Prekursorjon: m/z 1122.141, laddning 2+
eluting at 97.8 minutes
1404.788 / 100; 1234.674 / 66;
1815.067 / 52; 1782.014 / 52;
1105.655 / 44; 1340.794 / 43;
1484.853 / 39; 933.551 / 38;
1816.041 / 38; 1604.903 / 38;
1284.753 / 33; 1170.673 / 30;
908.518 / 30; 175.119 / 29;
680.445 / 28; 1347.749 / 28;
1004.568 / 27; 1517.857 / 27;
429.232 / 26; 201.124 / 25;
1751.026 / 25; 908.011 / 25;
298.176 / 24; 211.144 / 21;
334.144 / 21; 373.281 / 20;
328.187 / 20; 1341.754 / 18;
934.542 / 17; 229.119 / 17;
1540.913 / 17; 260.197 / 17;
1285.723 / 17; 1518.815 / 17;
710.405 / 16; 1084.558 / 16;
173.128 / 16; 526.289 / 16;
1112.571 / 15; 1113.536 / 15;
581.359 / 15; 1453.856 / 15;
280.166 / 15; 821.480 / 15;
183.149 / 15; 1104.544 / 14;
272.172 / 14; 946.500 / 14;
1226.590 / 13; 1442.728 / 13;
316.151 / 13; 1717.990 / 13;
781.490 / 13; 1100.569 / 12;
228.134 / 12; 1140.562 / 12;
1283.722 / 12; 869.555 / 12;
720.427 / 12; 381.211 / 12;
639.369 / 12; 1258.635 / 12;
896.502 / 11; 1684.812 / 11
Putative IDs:
1) LDVTPLSLGIETAGGVM[+15.9949]TVLIK	almost certain
Modified residues: oxidation on M17
Chemical formula: C100H175N23O32S
Monoisotopic mass: 2242.2494 Da
Explained intensity: 48%
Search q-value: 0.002
Protein match: Heat shock cognate 71 kDa protein (HSPA8, P11142)
Protein positions: 394-415
Precursor neutral mass: 2242.267 Da
Cleavage: one end was not made by the enzyme
Order taken from the database: L1-D2, E11-T12, G14-V16, M17-V19, I21-K22
Interpreted peaks: a2 (201.124); b2 (229.119); y2 (260.197); VTP-H2O internal (280.166); VTP internal (298.176); DVT internal (316.151); b3 (328.187); y3 (373.281); b4 (429.232); b5 (526.289); b6 (639.369); y6 (720.427); b8-H2O (821.480); b9 (896.502); y18++ (908.011); y18++ 13C (908.518); y9 (933.551); y10 (1004.568); y12-CH4SO (1170.673); y12 (1234.674); y13 (1347.749); y14 (1404.788); y15-CH4SO (1453.856); y15 (1517.857); y16 (1604.903); y17 (1717.990); y18-CH4SO (1751.026)

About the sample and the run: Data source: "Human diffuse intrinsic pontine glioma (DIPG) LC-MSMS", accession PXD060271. Taxonomy: Homo sapiens. Whole cell lysates pulled down with anti-Flag affinity gel; eluates run on SDS-PAGE, Coomassie-stained, all bands excised and in-gel digested; LC-MS/MS on Q Exactive HF; proteins searched against human UniProt at 1% FDR. Conditions of this sample: material: cells; extract: anti-Flag immunoprecipitation. Peptides were produced with trypsin as the protease. Precursors were fragmented using HCD; instrument: Q Exactive HF.